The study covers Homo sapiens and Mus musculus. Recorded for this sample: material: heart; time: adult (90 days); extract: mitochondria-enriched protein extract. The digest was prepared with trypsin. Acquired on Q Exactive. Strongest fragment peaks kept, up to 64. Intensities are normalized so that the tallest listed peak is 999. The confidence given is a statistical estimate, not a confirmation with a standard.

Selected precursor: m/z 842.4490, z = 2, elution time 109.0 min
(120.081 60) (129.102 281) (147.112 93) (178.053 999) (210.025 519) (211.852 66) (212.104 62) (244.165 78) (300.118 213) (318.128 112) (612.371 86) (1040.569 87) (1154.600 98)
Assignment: SETLVNAQQTPLGTPK (prob. 0.90)
Modified residues: none; Elemental formula: C72H122N20O26; Calculated monoisotopic mass: 1682.8839 Da; Backbone bonds with an ion: 5 of 15; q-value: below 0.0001; From protein: Paralemmin-1 (Palm, Q9Z0P4); Observed mass: 1682.883 Da; Order not fixed by the main ion series: S1-T3, L4-N6, A7-T10, P11-T14
Peak labels:
129.102 → y1-H2O
300.118 → b3-H2O
318.128 → b3
147.112 → y1
1040.569 → y10
612.371 → y6
244.165 → y2